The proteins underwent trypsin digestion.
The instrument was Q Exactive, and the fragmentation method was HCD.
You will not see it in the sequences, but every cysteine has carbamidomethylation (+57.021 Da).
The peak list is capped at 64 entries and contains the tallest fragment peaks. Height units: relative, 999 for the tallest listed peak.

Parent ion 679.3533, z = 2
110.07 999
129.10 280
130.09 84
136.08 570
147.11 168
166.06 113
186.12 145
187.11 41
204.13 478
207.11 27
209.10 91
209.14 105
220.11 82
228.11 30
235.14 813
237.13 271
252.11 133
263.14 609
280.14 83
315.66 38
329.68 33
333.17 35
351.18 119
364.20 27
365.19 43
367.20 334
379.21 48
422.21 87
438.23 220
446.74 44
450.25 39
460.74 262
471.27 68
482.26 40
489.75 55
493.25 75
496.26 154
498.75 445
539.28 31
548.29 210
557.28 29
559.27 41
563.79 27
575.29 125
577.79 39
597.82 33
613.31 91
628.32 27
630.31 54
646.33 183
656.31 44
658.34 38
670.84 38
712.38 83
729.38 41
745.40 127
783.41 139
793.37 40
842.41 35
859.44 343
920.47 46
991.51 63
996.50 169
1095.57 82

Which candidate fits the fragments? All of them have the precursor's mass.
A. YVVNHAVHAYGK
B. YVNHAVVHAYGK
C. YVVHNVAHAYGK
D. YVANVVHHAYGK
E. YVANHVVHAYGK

C; YVVHNVAHAYGK. The b and y ions that match come to 19 for A, 15 for B, 22 for C, 15 for D and 15 for E.

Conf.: confident
Matched peaks:
m/z 110.07: immonium H
m/z 129.10: y1-18
m/z 130.09: y1-17
m/z 136.08: immonium Y
m/z 147.11: y1
m/z 186.12: y2-18
m/z 187.11: y2-17
m/z 204.13: y2
m/z 209.10: int AH
m/z 209.14: int VH-28
m/z 235.14: a2
m/z 237.13: int VH
m/z 252.11: int HN
m/z 263.14: b2
m/z 280.14: int AHA
m/z 351.18: int VHN
m/z 367.20: y3
m/z 379.21: int VAHA
m/z 422.21: int HNVA
m/z 438.23: y4
m/z 450.25: int VVHN
m/z 460.74: b8(2+)
m/z 496.26: b9(2+)
m/z 498.75: y9(2+)
m/z 548.29: y10(2+)
m/z 575.29: y5
m/z 577.79: b10(2+)
m/z 597.82: y11(2+)
m/z 613.31: b5
m/z 646.33: y6
m/z 670.84: parent-17(2+)
m/z 712.38: b6
m/z 745.40: y7
m/z 783.41: b7
m/z 842.41: y8-17
m/z 859.44: y8
m/z 920.47: b8
m/z 991.51: b9
m/z 996.50: y9
m/z 1095.57: y10